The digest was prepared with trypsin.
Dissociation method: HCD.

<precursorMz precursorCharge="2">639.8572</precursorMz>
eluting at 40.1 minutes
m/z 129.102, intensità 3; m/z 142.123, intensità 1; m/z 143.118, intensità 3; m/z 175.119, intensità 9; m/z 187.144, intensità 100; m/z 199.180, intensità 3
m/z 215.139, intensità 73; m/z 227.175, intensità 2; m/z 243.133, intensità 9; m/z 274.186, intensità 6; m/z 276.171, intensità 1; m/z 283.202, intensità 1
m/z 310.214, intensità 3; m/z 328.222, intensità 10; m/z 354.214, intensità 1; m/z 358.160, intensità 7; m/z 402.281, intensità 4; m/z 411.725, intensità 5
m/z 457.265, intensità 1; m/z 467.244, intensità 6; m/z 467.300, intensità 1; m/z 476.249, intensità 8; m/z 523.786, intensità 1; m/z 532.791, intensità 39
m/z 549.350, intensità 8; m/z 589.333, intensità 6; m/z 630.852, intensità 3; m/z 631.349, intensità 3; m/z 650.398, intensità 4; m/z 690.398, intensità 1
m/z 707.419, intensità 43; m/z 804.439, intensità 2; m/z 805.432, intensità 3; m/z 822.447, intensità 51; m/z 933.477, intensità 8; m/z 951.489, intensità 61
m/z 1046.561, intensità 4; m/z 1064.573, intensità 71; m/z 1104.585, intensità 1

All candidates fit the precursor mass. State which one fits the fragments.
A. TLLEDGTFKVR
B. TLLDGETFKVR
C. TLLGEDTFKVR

A (TLLEDGTFKVR). Matched b and y ions by option: 18 for A, 13 for B and 13 for C.

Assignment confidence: 0.99
Marked peaks: 175.119 = y1; 274.186 = y2; 402.281 = y3; 549.350 = y4; 650.398 = y5; 707.419 = y6; 354.214 = y6++; 822.447 = y7; 411.725 = y7++; 951.489 = y8; 476.249 = y8++; 1064.573 = y9; 532.791 = y9++; 589.333 = y10++; 215.139 = b2; 328.222 = b3; 457.265 = b4; 1104.585 = b10; 690.398 = y6-NH3; 804.439 = y7-H2O; 933.477 = y8-H2O; 467.244 = y8-H2O++; 1046.561 = y9-H2O; 523.786 = y9-H2O++; 310.214 = b3-H2O; 187.144 = a2; 630.852 = precursor-H2O++; 199.180 = internal-LL-CO; 227.175 = internal-LL; 243.133 = internal-LE; 276.171 = internal-FK; 358.160 = internal-LED; 631.349 = precursor-H2O++ iso1